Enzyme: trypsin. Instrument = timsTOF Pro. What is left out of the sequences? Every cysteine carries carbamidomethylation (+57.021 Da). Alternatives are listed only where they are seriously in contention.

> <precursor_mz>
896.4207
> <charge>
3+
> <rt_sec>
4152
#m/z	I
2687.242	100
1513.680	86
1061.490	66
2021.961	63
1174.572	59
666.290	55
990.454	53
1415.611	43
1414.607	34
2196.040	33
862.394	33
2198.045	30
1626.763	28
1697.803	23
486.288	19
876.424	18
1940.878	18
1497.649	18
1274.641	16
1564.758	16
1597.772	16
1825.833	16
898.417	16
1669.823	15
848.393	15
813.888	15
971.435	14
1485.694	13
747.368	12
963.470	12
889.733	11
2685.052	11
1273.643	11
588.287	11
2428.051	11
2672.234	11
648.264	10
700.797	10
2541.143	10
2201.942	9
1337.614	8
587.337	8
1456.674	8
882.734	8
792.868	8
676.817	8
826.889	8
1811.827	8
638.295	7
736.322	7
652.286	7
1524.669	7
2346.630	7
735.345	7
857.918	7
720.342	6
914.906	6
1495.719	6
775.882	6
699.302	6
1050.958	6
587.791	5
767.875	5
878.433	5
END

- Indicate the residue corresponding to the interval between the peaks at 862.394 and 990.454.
  The match is glutamine (Q): gap 128.060, residue mass 128.059.

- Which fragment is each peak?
  y4+ 486.288 | y5+ 587.337 | y10++ 587.791 | a5+ 638.295 | b5+ 666.290 | b11-NH3++ 699.302 | y6+ 747.368 | b13++ 813.888 | y7+ 862.394 | b7+ 876.424 | y8+ 990.454 | b17++ 1050.958 | y9+ 1061.490 | y10+ 1174.572 | y11+ 1273.643 | y11+ isotope 1274.641 | b11+ 1414.607 | b11+ isotope 1415.611 | b12+ 1513.680 | y13+ 1564.758 | b13+ 1626.763 | b14+ 1697.803 | y15+ 1811.827 | b16+ 1940.878 | y17+ 2021.961 | b18+ 2201.942 | b20+ 2428.051 | b21+ 2541.143 | precursor+ 2687.242

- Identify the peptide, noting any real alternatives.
  YKNEMPISCYQVLAQDCTPELK 99%

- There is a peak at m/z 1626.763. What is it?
  m/z 1626.763 represents b13+, namely the first 13 residues (YKNEMPISCYQVL), charge 1+.

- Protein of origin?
  Vitellogenin-like (LOC113039913, A0A6P6J7D4, Carassius auratus), residues 1375 to 1396; number of other genes with the same peptide: 3.